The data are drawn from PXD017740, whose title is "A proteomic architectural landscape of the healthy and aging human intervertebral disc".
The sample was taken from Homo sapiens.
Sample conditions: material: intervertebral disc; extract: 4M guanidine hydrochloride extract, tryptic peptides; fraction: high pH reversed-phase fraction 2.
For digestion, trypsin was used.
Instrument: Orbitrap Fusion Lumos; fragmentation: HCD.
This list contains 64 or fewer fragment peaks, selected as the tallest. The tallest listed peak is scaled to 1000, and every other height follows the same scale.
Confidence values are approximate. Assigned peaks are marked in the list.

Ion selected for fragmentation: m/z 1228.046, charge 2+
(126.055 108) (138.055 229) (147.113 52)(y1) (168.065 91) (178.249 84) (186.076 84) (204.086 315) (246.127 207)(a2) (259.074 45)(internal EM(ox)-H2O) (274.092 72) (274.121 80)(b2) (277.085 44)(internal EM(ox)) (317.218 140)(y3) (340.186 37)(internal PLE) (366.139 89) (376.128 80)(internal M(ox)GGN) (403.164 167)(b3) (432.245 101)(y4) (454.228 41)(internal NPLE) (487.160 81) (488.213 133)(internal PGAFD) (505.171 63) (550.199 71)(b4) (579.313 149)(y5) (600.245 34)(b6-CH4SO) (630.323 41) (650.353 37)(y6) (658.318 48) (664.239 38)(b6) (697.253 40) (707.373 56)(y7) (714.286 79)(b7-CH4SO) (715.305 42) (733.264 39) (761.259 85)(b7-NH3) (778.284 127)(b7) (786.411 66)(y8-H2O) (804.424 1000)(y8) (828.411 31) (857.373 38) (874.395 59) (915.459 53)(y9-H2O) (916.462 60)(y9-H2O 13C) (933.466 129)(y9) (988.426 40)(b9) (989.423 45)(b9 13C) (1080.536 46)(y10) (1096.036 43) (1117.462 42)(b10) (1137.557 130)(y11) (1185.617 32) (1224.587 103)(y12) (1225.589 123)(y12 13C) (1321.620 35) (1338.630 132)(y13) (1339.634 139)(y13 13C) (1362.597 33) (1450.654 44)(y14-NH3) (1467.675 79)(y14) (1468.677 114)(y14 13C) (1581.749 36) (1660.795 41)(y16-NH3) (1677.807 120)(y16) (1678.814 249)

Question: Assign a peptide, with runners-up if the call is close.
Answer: C(cam)IEM(ox)GGNPLENSGFEPGAFDGLK
Match probability: 99%
Also possible: nothing close

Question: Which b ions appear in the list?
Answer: b2, b3, b4, b6, b7, b9 and b10.

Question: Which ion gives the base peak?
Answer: m/z 804.424 corresponds to y8, i.e. the last 8 residues (PGAFDGLK), charge 1+.

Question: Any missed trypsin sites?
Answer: No site was missed.

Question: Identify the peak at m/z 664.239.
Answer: The peak at m/z 664.239 belongs to b6, i.e. the first 6 residues (CIEMGG), charge 1+.